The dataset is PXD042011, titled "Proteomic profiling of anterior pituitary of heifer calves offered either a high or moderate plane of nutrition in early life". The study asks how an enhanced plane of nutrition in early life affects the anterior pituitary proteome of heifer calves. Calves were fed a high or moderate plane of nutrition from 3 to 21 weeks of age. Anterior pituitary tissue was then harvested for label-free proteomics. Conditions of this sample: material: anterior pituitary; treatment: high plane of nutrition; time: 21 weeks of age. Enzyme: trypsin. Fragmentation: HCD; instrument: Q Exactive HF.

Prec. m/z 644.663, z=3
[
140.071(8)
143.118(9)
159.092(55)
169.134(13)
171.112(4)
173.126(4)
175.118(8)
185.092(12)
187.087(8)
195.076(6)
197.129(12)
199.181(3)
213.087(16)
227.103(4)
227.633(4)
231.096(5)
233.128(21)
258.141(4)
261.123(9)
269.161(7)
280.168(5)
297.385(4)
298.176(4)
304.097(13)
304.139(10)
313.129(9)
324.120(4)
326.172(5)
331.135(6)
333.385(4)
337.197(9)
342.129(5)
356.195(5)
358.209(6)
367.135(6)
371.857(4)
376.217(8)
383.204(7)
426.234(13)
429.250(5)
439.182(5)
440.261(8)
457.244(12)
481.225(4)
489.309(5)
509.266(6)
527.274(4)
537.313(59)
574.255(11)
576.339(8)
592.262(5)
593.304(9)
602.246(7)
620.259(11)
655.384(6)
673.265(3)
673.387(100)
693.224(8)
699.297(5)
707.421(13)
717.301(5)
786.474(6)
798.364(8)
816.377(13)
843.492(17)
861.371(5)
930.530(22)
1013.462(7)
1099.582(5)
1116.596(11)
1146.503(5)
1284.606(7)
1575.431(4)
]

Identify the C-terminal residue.
K, that is, lysine.

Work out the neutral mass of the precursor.
From (m/z − 1.00728) × 3 we get 1930.967 Da.

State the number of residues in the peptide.
A total of 17 residues.

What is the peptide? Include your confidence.
ETEPYPVWSGLPSLQTK
Estimated probability: 99%

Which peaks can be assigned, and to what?
y6+	673.387
imm. W	159.092
y9+	930.530
internal PY-CO	233.128
y8+	843.492
b2-H2O+	213.087
b7+	816.377
internal PV-CO	169.134
internal PSLQ	426.234
internal PS	185.092
internal PV	197.129
y9-NH3++	457.244
b5+	620.259
y10+	1116.596
internal PY	261.123
internal GL-CO	143.118
y6++	337.197
y5+	576.339
b7-H2O+	798.364
y3+	376.217
internal PVW	383.204
b5-H2O+	602.246
y6-H2O+	655.384
y7+	786.474
y3-H2O+	358.209
b3-H2O+	342.129
b4-H2O+	439.182
y4+	489.309
b6+	717.301
a5+	592.262
b6-H2O+	699.297
b2+	231.096
b10+	1146.503
y10-NH3+	1099.582
internal LPS	298.176
internal EP	227.103
internal GL	171.112
Looks chimeric with: DNHLLGTFDLTGIPPAPR, 3+, precursor 645.34. Ions: y1+ 175.118, b3+ 367.135, y4+ 440.261, y5+ 537.313, b5+ 593.304, y7+ 707.421, b9+ 1013.462